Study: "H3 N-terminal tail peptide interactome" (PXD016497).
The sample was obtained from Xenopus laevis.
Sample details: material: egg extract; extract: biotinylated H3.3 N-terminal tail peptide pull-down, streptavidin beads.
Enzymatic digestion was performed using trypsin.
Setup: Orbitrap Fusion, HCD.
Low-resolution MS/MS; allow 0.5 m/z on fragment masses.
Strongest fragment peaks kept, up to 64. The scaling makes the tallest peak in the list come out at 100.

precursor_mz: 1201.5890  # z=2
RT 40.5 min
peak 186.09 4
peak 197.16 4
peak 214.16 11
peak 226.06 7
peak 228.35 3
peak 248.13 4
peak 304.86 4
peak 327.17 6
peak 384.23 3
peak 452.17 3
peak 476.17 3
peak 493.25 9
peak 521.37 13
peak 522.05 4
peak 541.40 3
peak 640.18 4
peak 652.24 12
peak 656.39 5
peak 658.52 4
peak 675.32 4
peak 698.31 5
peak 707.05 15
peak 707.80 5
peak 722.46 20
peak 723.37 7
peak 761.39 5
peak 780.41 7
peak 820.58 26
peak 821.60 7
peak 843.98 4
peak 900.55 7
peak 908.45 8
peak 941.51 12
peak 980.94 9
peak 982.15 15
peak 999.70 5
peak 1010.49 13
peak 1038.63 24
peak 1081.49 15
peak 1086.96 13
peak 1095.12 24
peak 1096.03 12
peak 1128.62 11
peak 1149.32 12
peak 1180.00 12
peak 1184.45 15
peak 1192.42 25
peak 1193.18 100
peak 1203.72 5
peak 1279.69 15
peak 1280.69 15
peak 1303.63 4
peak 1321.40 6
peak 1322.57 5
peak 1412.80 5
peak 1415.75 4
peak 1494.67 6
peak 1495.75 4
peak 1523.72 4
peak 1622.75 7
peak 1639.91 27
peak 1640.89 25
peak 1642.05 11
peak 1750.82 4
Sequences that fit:
#1 NVLGHMQQGGTPTPFDRNFGTK | 99%
PTMs: none | Elemental formula: C104H160N32O32S | Monoisotopic mass: 2401.1597 Da | Mass error: +1.6 ppm | Bonds covered: 13 of 21 | Measured neutral mass: 2401.163 Da
Fragment matches:
* 186.09 = a2
* 197.16 = b2-NH3
* 214.16 = b2
* 248.13 = y2
* 327.17 = b3
* 384.23 = b4
* 452.17 = y4
* 493.25 = a5
* 521.37 = b5
* 652.24 = b6
* 722.46 = y6
* 723.37 = y6 M+1
* 780.41 = b7
* 908.45 = b8
* 941.51 = y17++
* 1038.63 = y19++
* 1081.49 = y9
* 1095.12 = y20++
* 1128.62 = b21++
* 1192.42 = precursor-H2O++
* 1203.72 = b12-NH3
* 1279.69 = y11
* 1280.69 = y11 M+1
* 1303.63 = b13-H2O
* 1494.67 = y14
* 1495.75 = y14 M+1
* 1622.75 = y15
* 1750.82 = y16